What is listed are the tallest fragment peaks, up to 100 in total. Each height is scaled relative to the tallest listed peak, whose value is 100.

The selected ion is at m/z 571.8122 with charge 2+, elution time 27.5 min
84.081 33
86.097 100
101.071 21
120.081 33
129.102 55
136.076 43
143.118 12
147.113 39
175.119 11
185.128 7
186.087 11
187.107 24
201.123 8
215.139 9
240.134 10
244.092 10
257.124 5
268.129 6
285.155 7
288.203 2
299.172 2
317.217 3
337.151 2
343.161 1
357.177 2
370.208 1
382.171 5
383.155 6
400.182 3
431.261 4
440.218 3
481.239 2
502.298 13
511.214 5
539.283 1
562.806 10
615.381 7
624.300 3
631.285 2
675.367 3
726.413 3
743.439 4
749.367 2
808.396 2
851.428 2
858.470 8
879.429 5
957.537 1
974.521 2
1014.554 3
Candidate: QGVDQLANAVK, 0.99
Precursor mass error: +0.6 ppm
Precursor neutral mass: 1141.610 Da
Order not fixed by the main ion series: A9-V10
Explained peaks: imm(K-NH3) 84.08 | imm(L/I) 86.10 | a1 101.07 | y1-H2O 129.10 | y1 147.11 | int. LA 185.13 | b2 186.09 | int. DQ 244.09 | int. ANA 257.12 | b3-NH3 268.13 | b3 285.16 | int. LAN 299.17 | y3 317.22 | int. VDQ 343.16 | int. DQL 357.18 | int. LANA 370.21 | b4-H2O 382.17 | b4-NH3 383.16 | b4 400.18 | y4 431.26 | y5 502.30 | b5-NH3 511.21 | p-H2O²⁺ 562.81 | y6 615.38 | b6-NH3 624.30 | y7-NH3 726.41 | y7 743.44 | b8-H2O 808.40 | y8 858.47 | b9-H2O 879.43 | y9 957.54 | y10 1014.55

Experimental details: Peptides were produced with trypsin as the protease. Data acquired on Q Exactive HF.